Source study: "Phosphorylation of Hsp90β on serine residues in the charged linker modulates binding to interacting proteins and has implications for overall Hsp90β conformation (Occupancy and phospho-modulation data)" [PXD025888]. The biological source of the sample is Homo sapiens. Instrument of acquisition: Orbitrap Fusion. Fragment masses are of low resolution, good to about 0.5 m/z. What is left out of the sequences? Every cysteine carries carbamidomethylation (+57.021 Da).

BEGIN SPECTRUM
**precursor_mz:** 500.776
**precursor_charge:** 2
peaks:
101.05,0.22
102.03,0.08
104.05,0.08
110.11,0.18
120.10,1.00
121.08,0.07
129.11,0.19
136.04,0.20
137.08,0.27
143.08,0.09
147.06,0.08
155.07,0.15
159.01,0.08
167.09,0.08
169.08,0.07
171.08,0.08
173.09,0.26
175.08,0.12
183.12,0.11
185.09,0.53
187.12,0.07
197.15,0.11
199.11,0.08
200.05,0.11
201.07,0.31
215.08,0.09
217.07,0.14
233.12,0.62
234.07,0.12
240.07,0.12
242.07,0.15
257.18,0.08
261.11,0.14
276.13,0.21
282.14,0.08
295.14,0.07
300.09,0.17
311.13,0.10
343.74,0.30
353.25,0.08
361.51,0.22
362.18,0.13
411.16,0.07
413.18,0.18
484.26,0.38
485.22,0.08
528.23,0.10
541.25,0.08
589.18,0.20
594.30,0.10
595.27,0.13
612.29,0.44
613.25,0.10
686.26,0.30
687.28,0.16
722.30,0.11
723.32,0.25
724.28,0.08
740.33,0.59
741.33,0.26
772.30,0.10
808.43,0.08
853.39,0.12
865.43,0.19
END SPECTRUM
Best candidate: FLQQALDR(+10) (secure)
Mods: a heavy SILAC label on R8
Chemical formula: C38[13C]6H71N9[15N]4O13
Theoretical neutral mass: 999.5377 Da
Matched intensity: 38%
Protein: Zinc finger protein 148 (ZNF148, Q9UQR1)
Protein positions: 608-615
Taxon: Homo sapiens
Observed mass: 999.537 Da
Order taken from the database: none
Ion assignments: 233.12 -> a2, 740.33 -> y6, 185.09 -> y1, 612.29 -> y5, 484.26 -> y4, 741.33 -> y6 M+1, 723.32 -> y6-NH3, 413.18 -> y3, 300.09 -> y2, 261.11 -> b2, 595.27 -> y5-NH3, 853.39 -> y7, 722.30 -> y6-H2O, 594.30 -> y5-H2O, 613.25 -> y5 M+1, 724.28 -> y6-NH3 M+1, 167.09 -> y1-H2O, 282.14 -> y2-H2O, 485.22 -> y4 M+1